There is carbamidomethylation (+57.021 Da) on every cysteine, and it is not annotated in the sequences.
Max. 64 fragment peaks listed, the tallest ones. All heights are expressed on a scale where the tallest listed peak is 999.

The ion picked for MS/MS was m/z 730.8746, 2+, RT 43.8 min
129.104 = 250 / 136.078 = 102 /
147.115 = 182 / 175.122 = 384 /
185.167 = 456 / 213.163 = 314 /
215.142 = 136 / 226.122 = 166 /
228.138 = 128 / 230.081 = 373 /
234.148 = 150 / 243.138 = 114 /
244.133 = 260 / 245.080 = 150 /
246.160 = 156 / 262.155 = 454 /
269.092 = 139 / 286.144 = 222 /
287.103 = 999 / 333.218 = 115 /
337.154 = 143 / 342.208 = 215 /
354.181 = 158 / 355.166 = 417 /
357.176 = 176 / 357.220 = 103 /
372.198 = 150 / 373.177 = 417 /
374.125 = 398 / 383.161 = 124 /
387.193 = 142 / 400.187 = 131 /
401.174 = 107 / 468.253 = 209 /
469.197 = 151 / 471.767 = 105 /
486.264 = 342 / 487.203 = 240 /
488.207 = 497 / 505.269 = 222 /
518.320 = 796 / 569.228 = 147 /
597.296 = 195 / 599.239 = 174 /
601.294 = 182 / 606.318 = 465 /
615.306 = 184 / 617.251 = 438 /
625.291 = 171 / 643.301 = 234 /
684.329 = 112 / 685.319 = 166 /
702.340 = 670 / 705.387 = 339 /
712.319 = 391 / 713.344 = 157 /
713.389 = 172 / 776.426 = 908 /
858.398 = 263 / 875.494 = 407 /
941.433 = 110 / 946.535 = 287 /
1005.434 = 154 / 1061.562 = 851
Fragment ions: 129.10: y1-H2O; 147.12: y1; 230.08: b2; 234.15: y2; 269.09: b3-H2O; 286.14: int GID; 287.10: b3; 333.22: y3; 373.18: int VTGD; 383.16: b4-NH3; 400.19: b4; 505.27: y5; 569.23: b6-NH3; 606.32: y6; 685.32: b7; 705.39: y7; 776.43: y8; 875.49: y9; 946.54: y10; 1061.56: y11
Plausible peptides:
  DNGIDAVAVTGDVSK [0.99]
Modified residues: none | Chemical formula: C60H101N17O25 | Theoretical neutral mass: 1459.7155 Da | Error: +13.1 ppm | Intensity explained: 39% | Backbone bonds with an ion: 12 of 14 | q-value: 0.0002 | Precursor neutral mass: 1459.735 Da

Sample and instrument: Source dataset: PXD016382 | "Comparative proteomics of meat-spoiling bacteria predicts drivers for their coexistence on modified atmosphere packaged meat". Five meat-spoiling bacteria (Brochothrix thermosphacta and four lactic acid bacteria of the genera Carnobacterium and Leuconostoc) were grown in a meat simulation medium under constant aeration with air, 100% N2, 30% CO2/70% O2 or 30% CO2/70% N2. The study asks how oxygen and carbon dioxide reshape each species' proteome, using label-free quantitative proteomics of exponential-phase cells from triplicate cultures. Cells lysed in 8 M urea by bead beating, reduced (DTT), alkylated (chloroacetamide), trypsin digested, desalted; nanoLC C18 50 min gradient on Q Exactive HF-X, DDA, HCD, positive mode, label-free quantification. Sample details: material: bacterial cells; medium: meat simulation medium; time: exponential growth phase. Protein cleavage by trypsin. MS/MS on Q Exactive HF-X, fragmentation by HCD.